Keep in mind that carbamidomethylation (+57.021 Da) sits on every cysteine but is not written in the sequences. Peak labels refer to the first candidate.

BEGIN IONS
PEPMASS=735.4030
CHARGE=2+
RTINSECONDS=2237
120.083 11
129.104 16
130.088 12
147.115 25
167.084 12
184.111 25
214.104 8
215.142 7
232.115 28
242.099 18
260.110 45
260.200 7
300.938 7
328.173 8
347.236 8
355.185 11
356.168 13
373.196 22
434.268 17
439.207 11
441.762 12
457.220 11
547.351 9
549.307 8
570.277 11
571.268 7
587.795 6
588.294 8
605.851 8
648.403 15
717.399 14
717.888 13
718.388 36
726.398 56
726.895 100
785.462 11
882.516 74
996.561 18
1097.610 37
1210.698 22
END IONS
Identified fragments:
m/z 147.115: y1 +K
m/z 260.200: y2 +I
m/z 347.236: y3 +S
m/z 434.268: y4 +S
m/z 547.351: y5 +I
m/z 648.403: y6 +T
m/z 785.462: y7 +H
m/z 882.516: y8 +P
m/z 441.762: y8^2+
m/z 996.561: y9 +N
m/z 1097.610: y10 +T
m/z 549.307: y10^2+
m/z 1210.698: y11 +I
m/z 605.851: y11^2+
m/z 260.110: b2 +QM
m/z 373.196: b3 +I
m/z 588.294: b5 +TN
m/z 129.104: y1-18
m/z 130.088: y1-17
m/z 242.099: b2-18
m/z 355.185: b3-18
m/z 356.168: b3-17
m/z 457.220: b4-17
m/z 570.277: b5-18
m/z 571.268: b5-17
m/z 232.115: a2
m/z 726.398: precursor-18^2+
m/z 726.895: precursor-17^2+
m/z 215.142: internal-IT
Top hit: QMITNPHTISSIK
Est. probability: 0.99
PTMs: none; Elemental formula: C63H108N18O20S; Calculated mass: 1468.7708 Da; Explained intensity: 81%; Cleavages seen: 11 of 12; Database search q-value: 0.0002; Protein: Chaperone protein DnaK (dnaK, A0A1D2KP24); Position in protein: 56-68; Organism: Brochothrix thermosphacta; Neutral mass: 1468.791 Da; Residues the ladder does not order: Q1-M2

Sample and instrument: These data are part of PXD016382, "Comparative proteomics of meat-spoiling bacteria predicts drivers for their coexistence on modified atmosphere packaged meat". Experimental condition: material: bacterial cells; medium: meat simulation medium; time: exponential growth phase. Protein cleavage by trypsin. Acquisition details: instrument Q Exactive HF-X, fragmentation HCD.